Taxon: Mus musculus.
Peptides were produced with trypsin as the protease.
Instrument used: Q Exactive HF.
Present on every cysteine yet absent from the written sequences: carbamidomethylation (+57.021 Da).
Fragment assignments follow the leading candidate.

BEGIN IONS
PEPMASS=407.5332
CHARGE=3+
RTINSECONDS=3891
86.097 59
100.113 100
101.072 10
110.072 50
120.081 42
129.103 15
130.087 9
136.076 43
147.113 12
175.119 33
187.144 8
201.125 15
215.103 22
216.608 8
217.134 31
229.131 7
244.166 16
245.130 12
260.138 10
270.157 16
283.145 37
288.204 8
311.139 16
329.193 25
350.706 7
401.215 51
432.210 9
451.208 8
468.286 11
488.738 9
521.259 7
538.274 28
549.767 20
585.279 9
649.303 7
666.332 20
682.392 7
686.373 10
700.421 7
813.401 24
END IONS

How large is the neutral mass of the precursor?
1219.578 Da, which is the difference m/z − 1.00728 multiplied by 3.

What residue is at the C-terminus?
Arginine, symbol R.

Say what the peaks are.
175.119 -> y1, 401.215 -> y3, 538.274 -> y4, 666.332 -> y5, 813.401 -> y6, 488.738 -> y7++, 245.130 -> b2, 649.303 -> y5-NH3, 217.134 -> a2, 283.145 -> int. FY-CO, 311.139 -> int. FY, 101.072 -> immonium Q, 110.072 -> immonium H, 120.081 -> immonium F, 136.076 -> immonium Y

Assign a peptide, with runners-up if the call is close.
PFYFQHPER (99%)

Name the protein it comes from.
Laminin subunit beta-1 (Lamb1, P02469), residues 379 to 387.